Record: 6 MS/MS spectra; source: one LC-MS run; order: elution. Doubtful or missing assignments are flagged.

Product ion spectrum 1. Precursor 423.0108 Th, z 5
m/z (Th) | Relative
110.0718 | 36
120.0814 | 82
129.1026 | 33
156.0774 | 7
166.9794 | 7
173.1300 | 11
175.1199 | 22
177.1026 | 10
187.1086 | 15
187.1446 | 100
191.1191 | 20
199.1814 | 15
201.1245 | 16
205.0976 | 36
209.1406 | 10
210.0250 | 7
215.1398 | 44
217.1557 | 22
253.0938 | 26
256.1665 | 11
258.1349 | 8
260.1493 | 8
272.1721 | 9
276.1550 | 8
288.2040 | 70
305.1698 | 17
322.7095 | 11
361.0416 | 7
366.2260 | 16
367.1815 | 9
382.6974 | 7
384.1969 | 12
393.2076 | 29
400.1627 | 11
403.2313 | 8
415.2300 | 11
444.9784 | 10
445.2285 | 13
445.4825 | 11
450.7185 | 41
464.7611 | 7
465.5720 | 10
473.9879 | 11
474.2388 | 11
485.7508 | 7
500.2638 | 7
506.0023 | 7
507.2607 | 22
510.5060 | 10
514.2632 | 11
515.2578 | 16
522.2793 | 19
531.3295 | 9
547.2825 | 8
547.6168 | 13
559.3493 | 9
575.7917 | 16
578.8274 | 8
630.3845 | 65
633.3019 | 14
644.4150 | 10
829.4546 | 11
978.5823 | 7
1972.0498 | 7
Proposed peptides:
- AFDHVFKDHLDGGRPGGER at M+1: 99%
Chemical formula: C92H136N30O28
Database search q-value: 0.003
Residues whose order the peaks leave open: A1-H4, F6-K7, G12-R14, P15-E18
Assigned peaks: imm H = 110.0718 | imm F = 120.0814 | y1 = 175.1199 | a2 = 191.1191 | y5²⁺ = 258.1349 | y11³⁺ = 384.1969 | y8²⁺ = 393.2076 | FDH internal = 400.1627 | y9²⁺ = 450.7185 | y10²⁺ = 507.2607 | y14³⁺ = 514.2632 | y5 = 515.2578 | y15³⁺ = 547.2825 | y15³⁺ 13C = 547.6168 | y11²⁺ = 575.7917 | y12²⁺ = 633.3019

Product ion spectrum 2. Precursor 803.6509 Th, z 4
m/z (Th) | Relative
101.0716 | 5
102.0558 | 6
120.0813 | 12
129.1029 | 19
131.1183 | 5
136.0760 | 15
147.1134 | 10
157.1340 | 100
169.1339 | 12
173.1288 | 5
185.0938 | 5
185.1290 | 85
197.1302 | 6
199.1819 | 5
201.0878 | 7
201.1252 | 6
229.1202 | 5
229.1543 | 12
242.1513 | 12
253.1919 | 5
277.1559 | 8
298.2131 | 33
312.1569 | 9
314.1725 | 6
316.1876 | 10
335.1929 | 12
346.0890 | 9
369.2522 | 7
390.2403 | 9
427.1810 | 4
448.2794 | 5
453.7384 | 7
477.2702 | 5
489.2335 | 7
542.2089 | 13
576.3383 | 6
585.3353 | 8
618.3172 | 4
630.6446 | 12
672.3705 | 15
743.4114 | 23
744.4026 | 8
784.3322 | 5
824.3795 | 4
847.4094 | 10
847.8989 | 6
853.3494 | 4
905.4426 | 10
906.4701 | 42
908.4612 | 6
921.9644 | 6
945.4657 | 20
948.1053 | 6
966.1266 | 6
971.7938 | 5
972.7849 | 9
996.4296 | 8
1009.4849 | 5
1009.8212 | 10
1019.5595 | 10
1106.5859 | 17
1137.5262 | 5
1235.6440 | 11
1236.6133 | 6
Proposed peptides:
- ALLAETSFKESGSPVDDDLESIYASHLSTK at M+1: 99%
Chemical formula: C140H220N34O52
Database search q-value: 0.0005
Residues whose order the peaks leave open: A1-L2, E5-S13, P14-V15, D16-L19, S28-T29
Assigned peaks: imm E = 102.0558 | imm F = 120.0813 | y1-H2O = 129.1029 | imm Y = 136.0760 | y1 = 147.1134 | a2 = 157.1340 | PV-CO internal = 169.1339 | SI-CO internal = 173.1288 | SP internal = 185.0938 | b2 = 185.1290 | PV internal = 197.1302 | AE internal = 201.0878 | SI internal = 201.1252 | DL internal = 229.1202 | IY internal = 277.1559 | b3 = 298.2131 | PVD internal = 312.1569 | LAE internal = 314.1725 | y3 = 335.1929 | DDD internal = 346.0890 | b4 = 369.2522 | PVDD internal = 427.1810 | y4 = 448.2794 | y8²⁺ = 453.7384 | PVDDD internal = 542.2089 | y5 = 585.3353 | y11²⁺ = 618.3172 | y17³⁺ = 630.6446 | y6 = 672.3705 | y7 = 743.4114 | y15²⁺ = 847.4094 | y8 = 906.4701 | y17²⁺ = 945.4657 | y26³⁺ = 948.1053 | y27³⁺ = 971.7938 | y28³⁺ = 1009.4849 | y28³⁺ 13C = 1009.8212 | y9 = 1019.5595 | y10 = 1106.5859 | y11 = 1235.6440

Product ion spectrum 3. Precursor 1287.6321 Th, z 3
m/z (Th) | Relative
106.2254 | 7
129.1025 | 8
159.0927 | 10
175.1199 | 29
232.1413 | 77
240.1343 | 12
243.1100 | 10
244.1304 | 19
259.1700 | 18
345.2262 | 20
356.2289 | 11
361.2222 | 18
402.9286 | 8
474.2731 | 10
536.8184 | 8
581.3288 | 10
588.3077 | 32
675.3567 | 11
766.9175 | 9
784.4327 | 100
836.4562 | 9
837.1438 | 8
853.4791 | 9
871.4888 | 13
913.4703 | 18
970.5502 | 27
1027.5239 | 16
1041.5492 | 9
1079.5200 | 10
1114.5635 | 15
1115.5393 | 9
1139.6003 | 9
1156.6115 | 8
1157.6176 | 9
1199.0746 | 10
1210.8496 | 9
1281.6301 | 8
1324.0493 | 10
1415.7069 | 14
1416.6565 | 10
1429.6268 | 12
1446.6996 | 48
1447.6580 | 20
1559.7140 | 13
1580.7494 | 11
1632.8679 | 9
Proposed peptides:
- QKVELTTAVADVC(+57.02)GEVNQGWNIGSSTSNEPVNEIGR at M+2: 85%
Chemical formula: C161H260N48O60S
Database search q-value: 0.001
Residues whose order the peaks leave open: Q1-V3, E4-T6, T7-A8, A10-D11, V12-C13, G14-I22, G23-T26, P30-V31
Assigned peaks: imm W = 159.0927 | y1 = 175.1199 | y2 = 232.1413 | b2-NH3 = 240.1343 | NQ internal = 243.1100 | y3 = 345.2262 | b3 = 356.2289 | y4 = 474.2731 | b5-NH3 = 581.3288 | y5 = 588.3077 | y7 = 784.4327 | b8-H2O = 853.4791 | b8 = 871.4888 | y8 = 913.4703 | b9 = 970.5502 | y9 = 1027.5239 | y10 = 1114.5635 | b11-NH3 = 1139.6003 | b11 = 1156.6115 | b11 13C = 1157.6176 | b13 = 1415.7069 | b27²⁺ = 1416.6565 | y14-NH3 = 1429.6268 | y14 = 1446.6996 | y30²⁺ = 1580.7494

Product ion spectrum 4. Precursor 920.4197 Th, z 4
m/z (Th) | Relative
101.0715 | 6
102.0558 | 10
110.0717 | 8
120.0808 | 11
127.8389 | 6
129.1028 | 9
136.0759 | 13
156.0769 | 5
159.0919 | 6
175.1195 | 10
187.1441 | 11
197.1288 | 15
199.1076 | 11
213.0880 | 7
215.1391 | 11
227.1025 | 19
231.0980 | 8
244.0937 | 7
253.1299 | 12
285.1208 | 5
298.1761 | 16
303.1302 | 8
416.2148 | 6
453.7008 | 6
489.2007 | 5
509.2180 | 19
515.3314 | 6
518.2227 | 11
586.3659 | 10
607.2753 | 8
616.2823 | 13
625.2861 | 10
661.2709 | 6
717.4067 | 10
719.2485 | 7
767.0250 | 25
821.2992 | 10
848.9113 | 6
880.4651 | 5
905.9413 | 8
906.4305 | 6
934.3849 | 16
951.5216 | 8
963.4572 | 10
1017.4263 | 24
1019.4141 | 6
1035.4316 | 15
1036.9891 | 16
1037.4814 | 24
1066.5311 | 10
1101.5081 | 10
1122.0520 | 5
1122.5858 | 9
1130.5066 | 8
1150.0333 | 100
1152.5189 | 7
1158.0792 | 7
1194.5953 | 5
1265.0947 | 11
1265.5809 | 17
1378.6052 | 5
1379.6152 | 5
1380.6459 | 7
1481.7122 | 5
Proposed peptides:
- NFHDFC(+57.02)LTITEPEFDDDVTGEKDAYMAGVLAR at M+2: 99%
Chemical formula: C161H238N40O55S2
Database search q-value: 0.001
Residues whose order the peaks leave open: N1-F5, D16-V18, T19-K22, G28-A31
Assigned peaks: imm E = 102.0558 | imm H = 110.0717 | imm F = 120.0808 | imm Y = 136.0759 | y1 = 175.1195 | LT-CO internal = 187.1441 | LT-H2O internal = 197.1288 | EP-CO internal = 199.1076 | TE-H2O internal = 213.0880 | LT internal = 215.1391 | EP internal = 227.1025 | TE internal = 231.0980 | TGEK internal = 416.2148 | PEFD internal = 489.2007 | b8-H2O²⁺ = 509.2180 | y5 = 515.3314 | b8²⁺ = 518.2227 | y6 = 586.3659 | b10-H2O²⁺ = 616.2823 | b10²⁺ = 625.2861 | b5 = 661.2709 | y7 = 717.4067 | PEFDDD internal = 719.2485 | y21³⁺ = 767.0250 | b6 = 821.2992 | y8 = 880.4651 | y17²⁺ = 905.9413 | b7 = 934.3849 | y9 = 951.5216 | y18²⁺ = 963.4572 | b8-H2O = 1017.4263 | b8 = 1035.4316 | y19²⁺ = 1036.9891 | y10 = 1066.5311 | y20²⁺ = 1101.5081 | b9-H2O = 1130.5066 | y21²⁺ = 1150.0333 | y23²⁺ = 1265.0947 | b11 = 1378.6052 | b11 13C = 1379.6152 | y14 = 1481.7122

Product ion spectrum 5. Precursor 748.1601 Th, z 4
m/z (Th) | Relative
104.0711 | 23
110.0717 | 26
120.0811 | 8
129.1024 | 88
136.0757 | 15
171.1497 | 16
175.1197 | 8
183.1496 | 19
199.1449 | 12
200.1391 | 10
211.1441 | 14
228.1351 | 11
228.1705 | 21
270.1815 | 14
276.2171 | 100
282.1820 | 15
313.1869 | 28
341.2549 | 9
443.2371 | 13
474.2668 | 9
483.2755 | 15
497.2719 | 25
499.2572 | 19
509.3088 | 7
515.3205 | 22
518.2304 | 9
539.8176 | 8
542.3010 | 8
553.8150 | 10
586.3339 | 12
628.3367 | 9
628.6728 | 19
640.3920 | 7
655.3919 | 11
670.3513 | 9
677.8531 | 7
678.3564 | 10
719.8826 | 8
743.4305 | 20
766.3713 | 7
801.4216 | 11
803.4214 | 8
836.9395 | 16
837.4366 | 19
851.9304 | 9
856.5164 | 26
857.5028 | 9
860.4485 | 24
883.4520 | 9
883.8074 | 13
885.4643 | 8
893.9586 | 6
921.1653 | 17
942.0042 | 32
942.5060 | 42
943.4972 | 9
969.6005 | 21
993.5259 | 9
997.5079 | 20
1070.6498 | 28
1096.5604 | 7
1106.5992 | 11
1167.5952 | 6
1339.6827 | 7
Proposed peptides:
- VKILEESGHLPLAYVTAAVHGLTDVAER at M+1: 99%
Chemical formula: C134H218N36O41
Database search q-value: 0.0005
Residues whose order the peaks leave open: V1-K2, L4-H9, P11-L12, T16-A17, L22-D24, V25-E27
Assigned peaks: imm H = 110.0717 | imm Y = 136.0757 | y1 = 175.1197 | b2-NH3 = 211.1441 | b2 = 228.1705 | PLA internal = 282.1820 | b3 = 341.2549 | y4 = 474.2668 | b9²⁺ = 497.2719 | y9²⁺ = 499.2572 | b10²⁺ = 553.8150 | y18³⁺ = 628.3367 | y18³⁺ 13C = 628.6728 | y13²⁺ = 670.3513 | y14²⁺ = 719.8826 | y15²⁺ = 801.4216 | y7 = 803.4214 | y16²⁺ = 836.9395 | y16²⁺ 13C = 837.4366 | y8 = 860.4485 | y25³⁺ = 883.4520 | y26³⁺ = 921.1653 | y18²⁺ = 942.0042 | y18²⁺ 13C = 942.5060 | b9 = 993.5259 | y9 = 997.5079 | y10 = 1096.5604 | b10 = 1106.5992 | y11 = 1167.5952 | y13 = 1339.6827

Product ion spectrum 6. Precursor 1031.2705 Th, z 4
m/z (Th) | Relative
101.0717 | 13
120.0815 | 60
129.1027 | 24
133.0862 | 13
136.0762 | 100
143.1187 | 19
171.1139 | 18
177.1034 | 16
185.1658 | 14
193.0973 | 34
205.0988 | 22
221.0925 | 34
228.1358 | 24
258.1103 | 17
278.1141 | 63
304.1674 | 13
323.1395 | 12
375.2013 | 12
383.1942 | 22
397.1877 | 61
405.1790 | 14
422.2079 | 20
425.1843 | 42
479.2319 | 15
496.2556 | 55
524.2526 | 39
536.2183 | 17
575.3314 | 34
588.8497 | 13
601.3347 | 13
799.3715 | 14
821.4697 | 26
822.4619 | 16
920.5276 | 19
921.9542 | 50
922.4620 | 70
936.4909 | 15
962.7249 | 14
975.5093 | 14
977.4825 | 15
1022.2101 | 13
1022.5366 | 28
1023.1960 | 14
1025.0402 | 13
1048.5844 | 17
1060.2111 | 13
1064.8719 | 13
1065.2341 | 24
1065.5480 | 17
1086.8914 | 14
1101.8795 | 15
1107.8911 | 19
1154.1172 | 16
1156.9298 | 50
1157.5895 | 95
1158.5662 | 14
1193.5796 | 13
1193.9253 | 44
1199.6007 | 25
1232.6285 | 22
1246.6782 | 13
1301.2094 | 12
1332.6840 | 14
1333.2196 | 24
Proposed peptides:
- GYGFVQFEQEEAASSAIEKVNGM(+15.99)LLNDKQVFVGPFVR at M+2: 80%
- GYGFVQFEQEEAASSAIEKVN(+0.98)GM(+15.99)LLNDKQVFVGPFVR at M+1: 5%
The extra dalton could be deamidation or an isotope peak.
Assigned peaks, assuming the first: imm Q = 101.0717 | imm F = 120.0815 | imm Y = 136.0762 | GF-CO internal = 177.1034 | a2 = 193.0973 | GF internal = 205.0988 | b2 = 221.0925 | VQ internal = 228.1358 | EQ internal = 258.1103 | b3 = 278.1141 | GFV internal = 304.1674 | FVQ internal = 375.2013 | a4 = 397.1877 | QFE internal = 405.1790 | b4 = 425.1843 | a5 = 496.2556 | b5 = 524.2526 | y5 = 575.3314 | y10²⁺ = 588.8497 | b7 = 799.3715 | y7 = 821.4697 | y8 = 920.5276 | y17²⁺ = 975.5093 | y28³⁺ = 1022.2101 | y28³⁺ 13C = 1022.5366 | y18²⁺ = 1025.0402 | y9 = 1048.5844 | y29³⁺ = 1064.8719 | y30³⁺ = 1107.8911 | y31³⁺ = 1156.9298 | y32³⁺ = 1199.6007 | y33³⁺ = 1232.6285

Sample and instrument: The biological source of the sample is Marchantia polymorpha. The sample was digested using trypsin. Which instrument and fragmentation? Q Exactive and HCD.